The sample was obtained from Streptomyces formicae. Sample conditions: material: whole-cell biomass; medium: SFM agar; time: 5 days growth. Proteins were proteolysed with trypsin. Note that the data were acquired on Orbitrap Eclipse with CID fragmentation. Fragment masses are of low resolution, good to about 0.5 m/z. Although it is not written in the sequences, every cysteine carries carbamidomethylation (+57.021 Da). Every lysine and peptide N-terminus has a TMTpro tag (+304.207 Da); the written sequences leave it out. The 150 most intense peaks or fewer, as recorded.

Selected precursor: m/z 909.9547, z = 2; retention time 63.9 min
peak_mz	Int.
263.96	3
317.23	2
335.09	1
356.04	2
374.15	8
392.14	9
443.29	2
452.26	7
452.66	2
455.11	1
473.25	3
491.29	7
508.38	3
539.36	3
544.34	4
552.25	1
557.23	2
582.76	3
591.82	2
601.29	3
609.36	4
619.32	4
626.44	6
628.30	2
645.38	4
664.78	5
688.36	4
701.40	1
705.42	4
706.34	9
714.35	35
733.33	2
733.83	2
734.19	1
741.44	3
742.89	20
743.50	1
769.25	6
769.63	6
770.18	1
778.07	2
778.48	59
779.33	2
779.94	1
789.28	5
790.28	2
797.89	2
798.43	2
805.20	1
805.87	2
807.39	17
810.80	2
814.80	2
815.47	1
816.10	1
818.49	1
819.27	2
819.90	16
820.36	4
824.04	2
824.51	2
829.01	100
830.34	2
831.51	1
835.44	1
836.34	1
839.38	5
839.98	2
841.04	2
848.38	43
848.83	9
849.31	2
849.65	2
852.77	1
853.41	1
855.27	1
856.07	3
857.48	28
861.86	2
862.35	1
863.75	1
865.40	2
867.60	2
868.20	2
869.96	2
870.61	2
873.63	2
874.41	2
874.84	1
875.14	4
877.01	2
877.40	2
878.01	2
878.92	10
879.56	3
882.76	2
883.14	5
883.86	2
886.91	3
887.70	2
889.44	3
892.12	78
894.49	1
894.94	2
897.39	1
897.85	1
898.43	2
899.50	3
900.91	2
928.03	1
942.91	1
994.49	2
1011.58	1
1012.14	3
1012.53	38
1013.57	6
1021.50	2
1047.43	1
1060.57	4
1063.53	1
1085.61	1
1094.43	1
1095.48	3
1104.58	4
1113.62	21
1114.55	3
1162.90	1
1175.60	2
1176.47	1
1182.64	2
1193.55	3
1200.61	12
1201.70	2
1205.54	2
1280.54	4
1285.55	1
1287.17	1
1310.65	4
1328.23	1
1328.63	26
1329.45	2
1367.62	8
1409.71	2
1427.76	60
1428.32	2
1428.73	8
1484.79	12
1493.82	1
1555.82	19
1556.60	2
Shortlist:
- FSSDGTITSQVGATGS (confident, 99%)
PTMs: only the fixed ones; Theoretical neutral mass: 1817.8968 Da; Precursor error: -1.1 ppm; Explained intensity: 35%; Bonds covered: 12 of 15; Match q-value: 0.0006; Precursor neutral mass: 1817.895 Da; Stretches of unproven order: G5-T6, T14-S16
Peaks accounted for: 374.15 y5-H2O, 392.14 y5, 452.26 b1, 473.25 y6-H2O, 491.29 y6, 539.36 b2, 601.29 y7-H2O, 619.32 y7, 626.44 b3, 688.36 y8-H2O, 706.34 y8, 741.44 b4, 789.28 y9-H2O, 790.28 y9-H2O isotope, 807.39 y9, 899.50 b6, 900.91 precursor-H2O++, 994.49 b7-H2O, 1012.53 b7, 1013.57 b7 isotope, 1060.57 y12-H2O, 1095.48 b8-H2O, 1113.62 b8, 1114.55 b8 isotope, 1175.60 y13-H2O, 1176.47 y13-H2O isotope, 1182.64 b9-H2O, 1193.55 y13, 1200.61 b9, 1201.70 b9 isotope, 1280.54 y14, 1310.65 b10-H2O, 1328.63 b10, 1329.45 b10 isotope, 1367.62 y15, 1409.71 b11-H2O, 1427.76 b11, 1484.79 b12, 1555.82 b13